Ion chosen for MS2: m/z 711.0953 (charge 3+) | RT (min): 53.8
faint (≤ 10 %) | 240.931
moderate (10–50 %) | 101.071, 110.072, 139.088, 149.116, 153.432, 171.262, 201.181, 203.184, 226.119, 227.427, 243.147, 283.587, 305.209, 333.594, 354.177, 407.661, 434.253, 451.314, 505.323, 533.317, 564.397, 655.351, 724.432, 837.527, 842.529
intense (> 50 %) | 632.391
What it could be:
#1 (itraq8)-EVVPLPQQVLC(cam)LK(itraq8) | 99%
Modifications: an iTRAQ 8-plex tag on the N-terminus, carbamidomethylation on C11 and an iTRAQ 8-plex tag on K13
Molecular formula: C83[13C]14H167N23[15N]2O25S
Error: -2.6 ppm
Explained intensity: 70%
Bonds covered: 8 of 12
Observed mass: 2130.264 Da
Stretches of unproven order: P4-L5, P6-V9
Peak assignments:
101.07  imm Q
226.12  int PQ
305.21  tag ion
354.18  int PQQ
434.25  b1+
451.31  y1+
505.32  a2+
533.32  b2+
564.40  y2+
632.39  b3+
724.43  y3+
837.53  y4+
842.53  b5+

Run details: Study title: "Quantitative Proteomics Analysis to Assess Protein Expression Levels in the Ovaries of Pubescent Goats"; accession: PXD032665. Source species: Capra hircus. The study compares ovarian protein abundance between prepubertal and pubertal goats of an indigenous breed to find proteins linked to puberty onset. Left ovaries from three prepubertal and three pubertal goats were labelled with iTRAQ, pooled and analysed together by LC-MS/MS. Experimental condition: strain: Anhui white goat; material: ovary; itraq mix: prepubertal and pubertal ovaries. Proteins were subjected to digestion with trypsin. The instrument used was Q Exactive HF.